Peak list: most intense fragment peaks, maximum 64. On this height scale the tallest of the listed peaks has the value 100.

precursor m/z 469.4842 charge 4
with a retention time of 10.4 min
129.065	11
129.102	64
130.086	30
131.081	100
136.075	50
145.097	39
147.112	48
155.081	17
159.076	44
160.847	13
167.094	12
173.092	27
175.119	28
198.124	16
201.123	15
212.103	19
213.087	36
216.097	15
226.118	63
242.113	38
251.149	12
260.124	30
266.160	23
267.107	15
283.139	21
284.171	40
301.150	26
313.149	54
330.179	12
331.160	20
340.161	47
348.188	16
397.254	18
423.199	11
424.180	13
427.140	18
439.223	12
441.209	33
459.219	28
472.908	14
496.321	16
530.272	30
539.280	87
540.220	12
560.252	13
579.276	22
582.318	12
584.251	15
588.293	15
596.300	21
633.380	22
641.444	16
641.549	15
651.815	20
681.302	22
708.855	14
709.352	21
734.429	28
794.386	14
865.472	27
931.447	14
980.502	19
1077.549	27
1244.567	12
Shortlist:
1. SATAQPQNPDMTHVIHK	99%
Mods: none
Chemical formula: C79H127N25O26S
Monoisotopic mass: 1873.9105 Da
Bonds covered: 14 of 16
Observed mass: 1873.908 Da
Peptide ends: one end was not made by the enzyme
Assigned peaks: 129.102 y1-H2O; 130.086 y1-NH3; 131.081 a2; 145.097 int. AT-CO; 147.112 y1; 155.081 int. AT-H2O; 159.076 b2; 173.092 int. AT; 198.124 int. QP-CO; 212.103 int. NP; 213.087 int. PD; 226.118 int. QP; 242.113 b3-H2O; 251.149 int. IH; 260.124 b3; 266.160 y2-H2O; 283.139 int. TAQ-H2O; 284.171 y2; 301.150 int. TAQ; 313.149 b4-H2O; 331.160 b4; 340.161 int. PQN; 397.254 y3; 441.209 b5-H2O; 459.219 b5; 472.908 y12+++; 496.321 y4; 530.272 y9-H2O++; 539.280 y9++; 596.300 y10++; 633.380 y5; 651.815 y11-NH3++; 681.302 b13-H2O++; 708.855 y12++; 709.352 y12++ isotope; 734.429 y6; 865.472 y7; 980.502 y8; 1077.549 y9

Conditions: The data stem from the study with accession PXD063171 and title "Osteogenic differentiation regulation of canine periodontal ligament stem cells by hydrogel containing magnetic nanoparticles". Source species: Canis lupus lupus. Sample details: material: periodontal ligament stem cells. The protein sample was treated with trypsin for digestion. The measurements were made on Q Exactive.